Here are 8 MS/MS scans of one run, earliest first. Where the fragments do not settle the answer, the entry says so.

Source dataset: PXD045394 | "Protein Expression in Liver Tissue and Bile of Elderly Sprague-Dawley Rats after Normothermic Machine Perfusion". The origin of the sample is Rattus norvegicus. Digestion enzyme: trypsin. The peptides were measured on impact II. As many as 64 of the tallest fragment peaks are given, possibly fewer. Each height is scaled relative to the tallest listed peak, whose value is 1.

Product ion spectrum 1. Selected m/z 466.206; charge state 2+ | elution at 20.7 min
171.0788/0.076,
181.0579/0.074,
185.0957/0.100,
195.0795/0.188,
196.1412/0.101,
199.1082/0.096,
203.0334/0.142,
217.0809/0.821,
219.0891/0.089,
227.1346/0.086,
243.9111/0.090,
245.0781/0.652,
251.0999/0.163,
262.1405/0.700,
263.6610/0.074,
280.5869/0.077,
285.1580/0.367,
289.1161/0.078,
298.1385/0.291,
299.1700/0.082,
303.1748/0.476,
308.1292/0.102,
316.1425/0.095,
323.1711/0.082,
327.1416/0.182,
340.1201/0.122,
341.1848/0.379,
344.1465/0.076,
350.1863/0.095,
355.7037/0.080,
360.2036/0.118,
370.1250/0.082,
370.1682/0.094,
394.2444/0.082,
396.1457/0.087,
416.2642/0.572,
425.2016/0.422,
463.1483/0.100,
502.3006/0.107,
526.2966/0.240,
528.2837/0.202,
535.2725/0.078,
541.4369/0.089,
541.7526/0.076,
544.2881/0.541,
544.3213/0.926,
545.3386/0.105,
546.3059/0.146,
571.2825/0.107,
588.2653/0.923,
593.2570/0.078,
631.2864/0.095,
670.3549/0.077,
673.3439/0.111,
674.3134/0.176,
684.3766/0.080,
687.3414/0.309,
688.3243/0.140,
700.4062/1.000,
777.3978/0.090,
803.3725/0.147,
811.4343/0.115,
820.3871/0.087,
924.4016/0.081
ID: DEVYYDK 0.90
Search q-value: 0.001
Ion assignments:
mz,ion
262.1405,y2
425.2016,y3
588.2653,y4
687.3414,y5
245.0781,b2
344.1465,b3
217.0809,a2

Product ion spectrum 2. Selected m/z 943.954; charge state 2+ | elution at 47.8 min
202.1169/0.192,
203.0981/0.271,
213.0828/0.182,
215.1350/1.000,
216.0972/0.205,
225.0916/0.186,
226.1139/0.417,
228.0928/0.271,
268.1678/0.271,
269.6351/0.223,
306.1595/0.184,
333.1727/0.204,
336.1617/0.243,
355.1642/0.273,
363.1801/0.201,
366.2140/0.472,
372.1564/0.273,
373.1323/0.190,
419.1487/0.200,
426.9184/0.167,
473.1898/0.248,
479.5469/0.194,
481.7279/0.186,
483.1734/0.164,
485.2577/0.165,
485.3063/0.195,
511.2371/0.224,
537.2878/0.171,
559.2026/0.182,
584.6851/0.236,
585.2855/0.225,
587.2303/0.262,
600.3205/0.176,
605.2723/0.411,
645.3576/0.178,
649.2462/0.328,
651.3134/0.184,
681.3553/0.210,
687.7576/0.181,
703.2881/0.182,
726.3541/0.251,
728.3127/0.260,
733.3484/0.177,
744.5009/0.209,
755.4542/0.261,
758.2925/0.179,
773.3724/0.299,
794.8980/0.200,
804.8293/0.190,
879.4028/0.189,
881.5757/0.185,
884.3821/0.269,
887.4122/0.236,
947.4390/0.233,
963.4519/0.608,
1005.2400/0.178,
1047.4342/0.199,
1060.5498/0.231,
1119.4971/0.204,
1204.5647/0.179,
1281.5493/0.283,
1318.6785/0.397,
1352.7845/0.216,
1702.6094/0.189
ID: LPQENTGDISVQVSEDR 0.60
Ion assignments:
mz,ion
733.3484,y6
1204.5647,y11
887.4122,y16^2

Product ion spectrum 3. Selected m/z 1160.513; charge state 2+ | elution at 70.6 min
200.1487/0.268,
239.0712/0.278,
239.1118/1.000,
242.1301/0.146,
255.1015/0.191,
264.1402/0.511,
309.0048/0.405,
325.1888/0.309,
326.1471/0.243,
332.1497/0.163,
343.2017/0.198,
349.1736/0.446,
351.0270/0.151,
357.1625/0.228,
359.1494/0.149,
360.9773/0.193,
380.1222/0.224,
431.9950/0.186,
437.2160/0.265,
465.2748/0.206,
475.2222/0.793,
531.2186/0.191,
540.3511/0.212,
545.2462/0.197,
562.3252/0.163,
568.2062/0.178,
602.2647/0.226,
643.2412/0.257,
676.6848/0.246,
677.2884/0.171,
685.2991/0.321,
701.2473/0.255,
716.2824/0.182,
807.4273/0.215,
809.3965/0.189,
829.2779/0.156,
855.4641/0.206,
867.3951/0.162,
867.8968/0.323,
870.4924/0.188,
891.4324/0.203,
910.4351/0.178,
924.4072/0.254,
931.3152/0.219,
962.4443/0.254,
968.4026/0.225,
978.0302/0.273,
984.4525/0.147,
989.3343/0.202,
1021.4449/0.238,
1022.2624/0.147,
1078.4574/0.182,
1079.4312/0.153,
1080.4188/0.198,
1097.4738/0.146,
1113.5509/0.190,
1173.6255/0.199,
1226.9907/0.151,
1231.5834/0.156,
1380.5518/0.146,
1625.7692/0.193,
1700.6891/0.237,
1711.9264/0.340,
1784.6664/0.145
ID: QQYQATGFLWEQYSDQDGR 0.60
Ion assignments:
mz,ion
475.2222,y4
677.2884,y6
968.4026,y8
924.4072,b8
1079.4312,y9-18
1080.4188,y9-17
239.1118,b2-18
531.2186,b4-17
602.2647,b5-17
1625.7692,b13-18

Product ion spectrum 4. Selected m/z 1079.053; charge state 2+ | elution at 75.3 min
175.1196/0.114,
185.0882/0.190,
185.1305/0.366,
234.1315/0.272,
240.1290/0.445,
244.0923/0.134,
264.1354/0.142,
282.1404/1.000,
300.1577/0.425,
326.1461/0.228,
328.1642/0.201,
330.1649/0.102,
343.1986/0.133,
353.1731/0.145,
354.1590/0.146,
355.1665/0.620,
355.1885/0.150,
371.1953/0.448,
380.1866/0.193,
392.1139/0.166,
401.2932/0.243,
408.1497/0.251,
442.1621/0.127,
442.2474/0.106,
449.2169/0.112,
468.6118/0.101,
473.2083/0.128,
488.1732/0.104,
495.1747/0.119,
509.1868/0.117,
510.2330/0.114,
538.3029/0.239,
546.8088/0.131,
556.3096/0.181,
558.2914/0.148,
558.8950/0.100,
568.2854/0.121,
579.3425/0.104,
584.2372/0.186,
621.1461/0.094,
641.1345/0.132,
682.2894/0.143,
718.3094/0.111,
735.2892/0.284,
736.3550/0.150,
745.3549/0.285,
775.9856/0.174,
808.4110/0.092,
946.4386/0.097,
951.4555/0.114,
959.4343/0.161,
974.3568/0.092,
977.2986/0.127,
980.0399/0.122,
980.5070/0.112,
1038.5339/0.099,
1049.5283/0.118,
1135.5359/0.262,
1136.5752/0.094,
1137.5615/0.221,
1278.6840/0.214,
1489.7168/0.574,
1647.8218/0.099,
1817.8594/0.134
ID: ALIPTTAPQEPETYEDIIR 0.90
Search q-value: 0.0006
Ion assignments:
mz,ion
175.1196,y1
401.2932,y3
808.4110,y6
568.2854,y9^2
1489.7168,y12
745.3549,y12^2
185.1305,b2
736.3550,y12-18^2
579.3425,b6-18

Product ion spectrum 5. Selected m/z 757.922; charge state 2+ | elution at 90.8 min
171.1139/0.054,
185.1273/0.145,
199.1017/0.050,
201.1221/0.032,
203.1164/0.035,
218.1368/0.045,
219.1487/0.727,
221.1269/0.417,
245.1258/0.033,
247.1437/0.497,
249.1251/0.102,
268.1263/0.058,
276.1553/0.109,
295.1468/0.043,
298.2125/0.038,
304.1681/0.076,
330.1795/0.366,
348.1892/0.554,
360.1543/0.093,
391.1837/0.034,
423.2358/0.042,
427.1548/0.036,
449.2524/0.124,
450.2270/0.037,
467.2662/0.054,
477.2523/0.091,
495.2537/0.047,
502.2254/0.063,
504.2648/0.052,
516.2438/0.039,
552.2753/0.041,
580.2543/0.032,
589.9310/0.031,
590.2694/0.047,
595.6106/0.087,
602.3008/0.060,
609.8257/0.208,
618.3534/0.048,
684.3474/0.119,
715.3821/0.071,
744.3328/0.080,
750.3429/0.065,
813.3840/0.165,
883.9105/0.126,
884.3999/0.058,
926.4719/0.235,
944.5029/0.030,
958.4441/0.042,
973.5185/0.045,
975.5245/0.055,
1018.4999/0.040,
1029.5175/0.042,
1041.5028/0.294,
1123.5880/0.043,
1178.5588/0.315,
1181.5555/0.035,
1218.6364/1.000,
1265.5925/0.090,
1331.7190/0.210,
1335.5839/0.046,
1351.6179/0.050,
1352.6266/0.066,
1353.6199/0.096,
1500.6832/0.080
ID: AILPFDIQIIDEK 0.90
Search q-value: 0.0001; Source protein: medium-chain acyl-CoA ligase (Acsm1, A0A0G2K125)
Ion assignments:
mz,ion
276.1553,y2
391.1837,y3
504.2648,y4
973.5185,y8
185.1273,b2
298.2125,b3

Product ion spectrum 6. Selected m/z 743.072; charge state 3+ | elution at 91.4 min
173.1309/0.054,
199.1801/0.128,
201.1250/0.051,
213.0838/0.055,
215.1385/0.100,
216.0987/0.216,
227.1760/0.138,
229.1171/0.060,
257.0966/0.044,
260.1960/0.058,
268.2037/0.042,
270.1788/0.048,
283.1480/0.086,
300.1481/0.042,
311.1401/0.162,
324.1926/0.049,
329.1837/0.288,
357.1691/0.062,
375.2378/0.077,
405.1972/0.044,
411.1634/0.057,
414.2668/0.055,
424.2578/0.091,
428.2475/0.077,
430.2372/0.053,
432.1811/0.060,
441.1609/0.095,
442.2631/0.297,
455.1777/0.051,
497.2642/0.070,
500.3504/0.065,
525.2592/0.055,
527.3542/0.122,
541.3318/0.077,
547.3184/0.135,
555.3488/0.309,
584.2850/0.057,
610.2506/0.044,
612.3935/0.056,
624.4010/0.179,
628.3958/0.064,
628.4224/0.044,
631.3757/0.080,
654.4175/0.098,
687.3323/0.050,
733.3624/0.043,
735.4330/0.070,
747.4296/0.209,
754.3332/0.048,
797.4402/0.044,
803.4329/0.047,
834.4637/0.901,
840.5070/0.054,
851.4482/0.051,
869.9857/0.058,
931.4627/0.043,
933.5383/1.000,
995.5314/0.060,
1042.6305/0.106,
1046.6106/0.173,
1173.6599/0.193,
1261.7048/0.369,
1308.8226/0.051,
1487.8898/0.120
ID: TTSQAAYEVAFLAHLPPLGLK 0.90
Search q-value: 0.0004; Source protein: Alpha-mannosidase 2 (Man2a1, P28494)
Ion assignments:
mz,ion
260.1960,y2
527.3542,y5
624.4010,y6
834.4637,y15^2
869.9857,y16^2
1487.8898,y14-17

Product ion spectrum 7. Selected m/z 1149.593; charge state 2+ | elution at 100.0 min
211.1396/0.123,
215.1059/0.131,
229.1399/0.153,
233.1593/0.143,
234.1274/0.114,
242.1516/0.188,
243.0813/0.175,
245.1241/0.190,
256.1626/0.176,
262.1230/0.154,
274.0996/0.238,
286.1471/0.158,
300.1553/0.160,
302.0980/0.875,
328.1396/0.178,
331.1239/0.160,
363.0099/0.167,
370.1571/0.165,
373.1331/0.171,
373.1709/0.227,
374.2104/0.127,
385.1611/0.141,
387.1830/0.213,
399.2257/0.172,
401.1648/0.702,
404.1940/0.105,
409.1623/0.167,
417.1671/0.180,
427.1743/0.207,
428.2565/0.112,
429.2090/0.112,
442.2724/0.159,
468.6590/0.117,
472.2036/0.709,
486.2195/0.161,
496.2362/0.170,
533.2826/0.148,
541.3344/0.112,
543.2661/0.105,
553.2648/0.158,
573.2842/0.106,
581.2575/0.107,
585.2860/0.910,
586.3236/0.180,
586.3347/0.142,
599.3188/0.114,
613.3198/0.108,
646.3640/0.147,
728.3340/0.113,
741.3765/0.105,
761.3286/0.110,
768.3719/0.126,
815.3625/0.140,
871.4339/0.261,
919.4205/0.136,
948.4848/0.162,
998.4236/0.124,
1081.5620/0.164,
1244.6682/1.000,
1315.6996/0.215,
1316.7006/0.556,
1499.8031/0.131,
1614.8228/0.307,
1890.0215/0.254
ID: DDAVALVDAIAPSDFVLGSPIGR 0.90
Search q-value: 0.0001; Source protein: Peroxisomal acyl-coenzyme A oxidase 3 (Acox3, Q63448)
Ion assignments:
mz,ion
442.2724,y4
586.3347,y6
1244.6682,y12
1315.6996,y13
1499.8031,y15
1614.8228,y16
302.0980,b3
401.1648,b4
472.2036,b5
585.2860,b6
274.0996,a3
373.1709,a4
242.1516,internal AVA
256.1626,internal AIA
300.1553,internal DAI
399.2257,internal ALVD

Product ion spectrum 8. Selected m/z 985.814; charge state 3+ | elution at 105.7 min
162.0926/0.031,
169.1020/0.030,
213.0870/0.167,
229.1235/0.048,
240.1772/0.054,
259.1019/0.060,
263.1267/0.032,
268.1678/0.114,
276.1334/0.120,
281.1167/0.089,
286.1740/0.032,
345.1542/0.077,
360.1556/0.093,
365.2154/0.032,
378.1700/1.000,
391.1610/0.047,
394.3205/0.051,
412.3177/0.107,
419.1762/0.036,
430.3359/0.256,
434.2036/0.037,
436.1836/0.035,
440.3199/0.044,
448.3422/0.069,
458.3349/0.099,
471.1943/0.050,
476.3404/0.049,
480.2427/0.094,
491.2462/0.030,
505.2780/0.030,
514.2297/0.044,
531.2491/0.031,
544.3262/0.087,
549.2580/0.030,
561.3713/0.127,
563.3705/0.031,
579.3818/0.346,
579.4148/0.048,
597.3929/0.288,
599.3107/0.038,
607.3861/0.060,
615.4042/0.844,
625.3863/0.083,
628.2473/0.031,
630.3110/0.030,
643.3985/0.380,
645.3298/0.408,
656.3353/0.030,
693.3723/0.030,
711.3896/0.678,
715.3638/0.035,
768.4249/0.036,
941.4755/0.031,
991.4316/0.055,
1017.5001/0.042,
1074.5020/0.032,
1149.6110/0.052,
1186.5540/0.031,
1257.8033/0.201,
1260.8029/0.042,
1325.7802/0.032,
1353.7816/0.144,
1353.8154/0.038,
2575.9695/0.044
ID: FQSAVAALREEVENFASNFSLPGLPDF 0.60
Ion assignments:
mz,ion
281.1167,y2
378.1700,y3
491.2462,y4
645.3298,y6
276.1334,b2
434.2036,b4
360.1556,y3-18
345.1542,b3-18
268.1678,internal LPG
391.1610,internal ENF
436.1836,internal SNFS